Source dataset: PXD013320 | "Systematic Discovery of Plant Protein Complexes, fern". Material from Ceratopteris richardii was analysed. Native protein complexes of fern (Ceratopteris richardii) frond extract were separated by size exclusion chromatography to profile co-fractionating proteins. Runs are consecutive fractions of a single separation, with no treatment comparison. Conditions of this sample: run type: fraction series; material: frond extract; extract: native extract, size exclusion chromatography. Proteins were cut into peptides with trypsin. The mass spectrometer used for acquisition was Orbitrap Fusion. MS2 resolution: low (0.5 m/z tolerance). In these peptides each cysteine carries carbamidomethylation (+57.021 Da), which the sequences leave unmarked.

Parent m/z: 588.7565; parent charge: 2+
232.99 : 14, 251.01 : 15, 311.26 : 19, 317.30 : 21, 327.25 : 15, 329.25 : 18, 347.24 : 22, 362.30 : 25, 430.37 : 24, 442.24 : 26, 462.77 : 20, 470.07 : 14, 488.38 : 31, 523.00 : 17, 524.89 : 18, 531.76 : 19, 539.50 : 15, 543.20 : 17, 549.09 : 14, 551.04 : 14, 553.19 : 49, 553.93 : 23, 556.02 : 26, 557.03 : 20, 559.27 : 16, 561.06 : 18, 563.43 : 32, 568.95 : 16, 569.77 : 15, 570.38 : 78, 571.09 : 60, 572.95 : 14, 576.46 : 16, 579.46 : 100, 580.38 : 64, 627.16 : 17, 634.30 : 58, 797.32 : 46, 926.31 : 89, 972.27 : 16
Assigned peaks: 232.99 -> b_2-H2O; 251.01 -> b_2; 329.25 -> y_3-H2O; 347.24 -> y_3; 543.20 -> b_4; 563.43 -> y_5; 579.46 -> precursor-H2O++; 634.30 -> y_6; 797.32 -> y_7; 926.31 -> y_8
Rank 1: YSEYATDAEK
Est. probability: 99%
Monoisotopic mass: 1175.4982 Da
Precursor mass error: +0.2 ppm
Matched intensity: 36%
Bond coverage: 5 of 9
Species: Ceratopteris richardii
Order taken from the database: Y1-S2, T6-D7, A8-K10